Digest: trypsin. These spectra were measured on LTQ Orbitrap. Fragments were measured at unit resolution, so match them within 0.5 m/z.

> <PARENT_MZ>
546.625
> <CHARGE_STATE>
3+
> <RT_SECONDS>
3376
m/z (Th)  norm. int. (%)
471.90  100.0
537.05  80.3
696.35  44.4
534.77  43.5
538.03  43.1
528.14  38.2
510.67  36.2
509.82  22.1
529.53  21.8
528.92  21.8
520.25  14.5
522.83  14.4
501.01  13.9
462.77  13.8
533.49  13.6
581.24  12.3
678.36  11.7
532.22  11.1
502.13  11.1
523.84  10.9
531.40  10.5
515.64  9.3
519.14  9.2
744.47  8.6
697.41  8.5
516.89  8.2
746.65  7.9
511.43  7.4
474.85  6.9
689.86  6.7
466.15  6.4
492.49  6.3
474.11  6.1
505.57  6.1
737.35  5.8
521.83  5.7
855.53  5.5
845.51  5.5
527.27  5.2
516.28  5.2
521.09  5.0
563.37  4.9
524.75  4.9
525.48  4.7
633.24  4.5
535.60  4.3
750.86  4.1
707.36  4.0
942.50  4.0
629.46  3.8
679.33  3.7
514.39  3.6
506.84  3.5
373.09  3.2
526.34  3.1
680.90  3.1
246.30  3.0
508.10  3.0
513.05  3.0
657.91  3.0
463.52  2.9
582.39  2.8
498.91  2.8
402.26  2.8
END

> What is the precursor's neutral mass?
Taking the proton mass 1.00728 off the m/z and then multiplying by 3 gives 1636.853 Da.

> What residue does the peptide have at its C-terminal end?
K, lysine.

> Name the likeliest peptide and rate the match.
1. HSVAADDPTDLHIIK(+6), confident

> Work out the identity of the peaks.
516.28 = y4+; 629.46 = y5+; 744.47 = y6+; 845.51 = y7+; 942.50 = y8+; 471.90 = y8++; 529.53 = y9++; 657.91 = y12++; 707.36 = y13++; 750.86 = y14++; 501.01 = y14+++; 466.15 = b5+; 581.24 = b6+; 696.35 = b7+; 462.77 = y8-H2O++; 520.25 = y9-H2O++; 582.39 = b6+ 13C; 697.41 = b7+ 13C

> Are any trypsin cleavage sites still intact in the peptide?
No, none.